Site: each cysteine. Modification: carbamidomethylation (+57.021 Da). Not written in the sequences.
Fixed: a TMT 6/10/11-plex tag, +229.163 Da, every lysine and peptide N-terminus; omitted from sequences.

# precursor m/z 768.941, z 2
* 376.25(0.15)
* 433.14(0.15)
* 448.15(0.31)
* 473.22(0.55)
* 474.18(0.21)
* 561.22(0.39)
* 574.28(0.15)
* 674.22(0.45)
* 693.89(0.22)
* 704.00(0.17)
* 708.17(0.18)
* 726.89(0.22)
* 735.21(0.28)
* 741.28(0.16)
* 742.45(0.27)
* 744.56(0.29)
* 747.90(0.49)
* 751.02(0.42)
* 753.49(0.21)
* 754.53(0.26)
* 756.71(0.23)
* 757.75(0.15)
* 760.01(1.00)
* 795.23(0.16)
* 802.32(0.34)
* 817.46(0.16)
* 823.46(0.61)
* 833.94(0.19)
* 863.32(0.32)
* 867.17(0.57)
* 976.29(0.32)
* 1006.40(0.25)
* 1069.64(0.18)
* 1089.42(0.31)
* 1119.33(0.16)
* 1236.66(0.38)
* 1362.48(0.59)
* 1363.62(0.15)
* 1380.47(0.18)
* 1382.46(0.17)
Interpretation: AFLLQGFIQDR
Match confidence: near certain, 99%
Mods: only the fixed ones
Chemical formula: C69[13C]4H114N17[15N]O18
Intensity explained: 43%
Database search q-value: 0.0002
Cleavage: one end was not made by the enzyme
Stretches of unproven order: G6-F7, I8-D10
Peak assignments: 760.01 -> precursor-H2O 2+ | 1362.48 -> b10 | 674.22 -> b4 | 561.22 -> b3 | 1236.66 -> y10 | 802.32 -> b5 | 863.32 -> y7 | 976.29 -> y8 | 1089.42 -> y9 | 448.15 -> b2 | 735.21 -> y6 | 1006.40 -> b7 | 1363.62 -> b10 M+1

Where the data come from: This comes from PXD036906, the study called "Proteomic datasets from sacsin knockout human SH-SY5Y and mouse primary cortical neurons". Species of origin: Mus musculus. Proteins were proteolysed with trypsin. Fragmentation | CID. MS2 resolution: low (0.5 m/z tolerance).